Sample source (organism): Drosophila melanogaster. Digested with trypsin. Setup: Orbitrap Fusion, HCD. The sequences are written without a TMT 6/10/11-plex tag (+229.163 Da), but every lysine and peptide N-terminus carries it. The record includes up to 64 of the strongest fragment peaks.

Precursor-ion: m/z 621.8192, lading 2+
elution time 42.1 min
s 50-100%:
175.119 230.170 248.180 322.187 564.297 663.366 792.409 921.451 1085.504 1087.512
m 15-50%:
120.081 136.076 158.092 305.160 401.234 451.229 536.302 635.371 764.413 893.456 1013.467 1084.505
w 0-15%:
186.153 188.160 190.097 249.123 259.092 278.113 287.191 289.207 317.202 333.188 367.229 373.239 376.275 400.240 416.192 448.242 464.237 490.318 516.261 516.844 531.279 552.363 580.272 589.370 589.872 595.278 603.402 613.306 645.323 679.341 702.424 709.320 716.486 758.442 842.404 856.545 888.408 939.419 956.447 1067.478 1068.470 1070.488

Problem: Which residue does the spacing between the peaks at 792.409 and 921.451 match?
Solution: That is a gap of 129.042, so it matches glutamate (E) (residue mass 129.043).

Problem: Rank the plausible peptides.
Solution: GNYVEEFR (prob. 99%)

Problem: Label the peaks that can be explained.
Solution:
175.119: y1
322.187: y2
451.229: y3
580.272: y4
679.341: y5
842.404: y6
956.447: y7
287.191: b1
401.234: b2
564.297: b3
663.366: b4
792.409: b5
921.451: b6
158.092: y1-NH3
305.160: y2-NH3
939.419: y7-NH3
373.239: a2
536.302: a3
635.371: a4
764.413: a5
893.456: a6
613.306: precursor-NH3++
259.092: int(EE)
278.113: int(NY)
120.081: imm. F
136.076: imm. Y
230.170: cleaved tag

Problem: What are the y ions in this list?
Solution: y1, y2, y3, y4, y5, y6 and y7.

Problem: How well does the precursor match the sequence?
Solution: Theoretical m/z 621.8194; mass error -0.4 ppm.